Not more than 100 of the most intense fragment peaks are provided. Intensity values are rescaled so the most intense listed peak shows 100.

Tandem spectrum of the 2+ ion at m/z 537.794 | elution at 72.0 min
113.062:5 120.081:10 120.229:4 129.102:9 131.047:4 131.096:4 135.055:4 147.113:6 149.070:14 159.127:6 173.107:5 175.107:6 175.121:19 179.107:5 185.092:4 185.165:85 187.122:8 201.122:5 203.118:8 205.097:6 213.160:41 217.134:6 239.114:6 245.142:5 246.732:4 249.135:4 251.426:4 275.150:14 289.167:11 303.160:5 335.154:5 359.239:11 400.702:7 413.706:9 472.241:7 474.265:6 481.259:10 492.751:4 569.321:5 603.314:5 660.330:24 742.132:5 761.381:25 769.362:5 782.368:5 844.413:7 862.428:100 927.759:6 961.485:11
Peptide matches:
* IVTTGEDLAR, probability 99%
Modifications: none
Molecular formula: C45H79N13O17
Calculated monoisotopic mass: 1073.5717 Da
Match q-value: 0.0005
Protein: Uncharacterized protein (LOC112275855, A0A2K1IJK1)
Residues: 119-128
Species: Physcomitrium patens
Stretches of unproven order: L8-A9
Peak labels:
| m/z | ion |
|---|---|
| 862.428 | y8 |
| 185.165 | a2 |
| 213.160 | b2 |
| 761.381 | y7 |
| 660.330 | y6 |
| 175.121 | y1 |
| 961.485 | y9 |
| 359.239 | y3 |
| 481.259 | y9^2 |
| 844.413 | y8-18 |
| 472.241 | y9-18^2 |
| 474.265 | y4 |
| 603.314 | y5 |
| 201.122 | int VT |

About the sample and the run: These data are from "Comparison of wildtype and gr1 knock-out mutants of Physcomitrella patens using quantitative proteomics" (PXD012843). Species of origin: Physcomitrium patens. Sample conditions: material: protonema; treatment: high light; time: 1 h; mixed genotypes: wild type background (plastid roGFP2 sensor line) and gr1 knockout. Enzymatic digestion was performed using trypsin. Fragment spectra were generated by HCD and measured on Q Exactive.